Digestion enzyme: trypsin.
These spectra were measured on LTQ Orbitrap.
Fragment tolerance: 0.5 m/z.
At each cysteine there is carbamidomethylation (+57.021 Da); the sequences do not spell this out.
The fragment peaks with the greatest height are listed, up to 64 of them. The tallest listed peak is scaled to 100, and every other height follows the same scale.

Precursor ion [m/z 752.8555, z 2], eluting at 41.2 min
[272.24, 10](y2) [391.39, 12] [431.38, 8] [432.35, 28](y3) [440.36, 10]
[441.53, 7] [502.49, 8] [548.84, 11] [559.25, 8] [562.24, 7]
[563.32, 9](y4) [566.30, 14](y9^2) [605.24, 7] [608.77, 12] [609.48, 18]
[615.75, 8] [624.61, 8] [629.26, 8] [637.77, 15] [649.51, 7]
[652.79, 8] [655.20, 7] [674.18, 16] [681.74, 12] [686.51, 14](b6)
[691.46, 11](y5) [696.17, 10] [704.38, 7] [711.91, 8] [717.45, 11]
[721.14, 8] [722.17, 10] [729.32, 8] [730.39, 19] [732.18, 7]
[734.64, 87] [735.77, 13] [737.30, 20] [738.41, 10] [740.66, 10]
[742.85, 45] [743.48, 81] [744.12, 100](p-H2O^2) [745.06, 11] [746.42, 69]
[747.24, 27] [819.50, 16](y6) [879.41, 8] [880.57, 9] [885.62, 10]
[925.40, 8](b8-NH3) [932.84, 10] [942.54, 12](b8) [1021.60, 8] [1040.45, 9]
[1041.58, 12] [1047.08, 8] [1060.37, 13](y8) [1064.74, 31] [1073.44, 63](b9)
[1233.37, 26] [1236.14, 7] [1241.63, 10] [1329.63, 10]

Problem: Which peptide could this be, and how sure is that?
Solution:
- [Gln->pyro-Glu]-QYVAQLQQMCPR (confident, 99%)